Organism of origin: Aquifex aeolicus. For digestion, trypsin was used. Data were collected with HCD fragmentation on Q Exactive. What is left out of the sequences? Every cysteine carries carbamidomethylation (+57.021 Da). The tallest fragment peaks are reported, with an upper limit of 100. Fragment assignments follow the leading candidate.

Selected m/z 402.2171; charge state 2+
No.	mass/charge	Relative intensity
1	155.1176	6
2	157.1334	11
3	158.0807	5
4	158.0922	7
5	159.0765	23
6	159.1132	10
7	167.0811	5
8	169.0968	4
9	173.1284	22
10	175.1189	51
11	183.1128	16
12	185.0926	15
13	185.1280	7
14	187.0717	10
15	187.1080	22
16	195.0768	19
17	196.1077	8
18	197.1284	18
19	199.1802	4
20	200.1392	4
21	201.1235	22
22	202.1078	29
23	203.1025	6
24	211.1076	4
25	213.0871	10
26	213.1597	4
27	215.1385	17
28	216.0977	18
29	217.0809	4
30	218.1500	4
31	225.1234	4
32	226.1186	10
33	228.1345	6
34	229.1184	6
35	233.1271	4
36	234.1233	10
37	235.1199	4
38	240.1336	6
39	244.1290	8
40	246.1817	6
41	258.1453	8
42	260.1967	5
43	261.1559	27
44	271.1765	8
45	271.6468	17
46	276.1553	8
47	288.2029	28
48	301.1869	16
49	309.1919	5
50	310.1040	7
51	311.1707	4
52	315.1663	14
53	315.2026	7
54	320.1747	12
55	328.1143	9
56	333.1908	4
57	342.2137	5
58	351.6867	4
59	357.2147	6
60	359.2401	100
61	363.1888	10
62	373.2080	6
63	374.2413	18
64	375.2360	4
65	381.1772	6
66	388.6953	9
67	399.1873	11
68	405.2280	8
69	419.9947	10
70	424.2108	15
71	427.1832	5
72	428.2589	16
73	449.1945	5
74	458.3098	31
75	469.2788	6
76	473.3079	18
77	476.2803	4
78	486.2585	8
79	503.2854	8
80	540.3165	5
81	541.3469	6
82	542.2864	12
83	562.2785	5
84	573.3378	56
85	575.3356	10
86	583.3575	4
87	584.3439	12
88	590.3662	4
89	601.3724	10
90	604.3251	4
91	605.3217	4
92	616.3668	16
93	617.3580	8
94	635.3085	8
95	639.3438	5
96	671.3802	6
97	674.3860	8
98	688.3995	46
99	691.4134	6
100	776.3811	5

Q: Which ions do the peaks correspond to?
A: y1 +R at 175.1189; y2 +L at 288.2029; y3 +A at 359.2401; y4 +V at 458.3098; y5 +D at 573.3378; y6 +T at 674.3860; y1-NH3 at 158.0922; y2-NH3 at 271.1765; y3-NH3 at 342.2137; b2-H2O at 213.0871; b3-H2O at 328.1143; b4-H2O at 427.1832; a2 at 203.1025

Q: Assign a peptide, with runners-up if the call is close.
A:
1) ETDVALR (confidence 99%)

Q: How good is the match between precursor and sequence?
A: Error in ppm: +1.4 (calculated m/z 402.2165).

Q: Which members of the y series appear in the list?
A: y1, y2, y3, y4, y5 and y6.

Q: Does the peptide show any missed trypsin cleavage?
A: The peptide contains none.

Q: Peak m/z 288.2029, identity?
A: That's y2 at m/z 288.2029, in other words the last 2 residues (LR), charge 1+.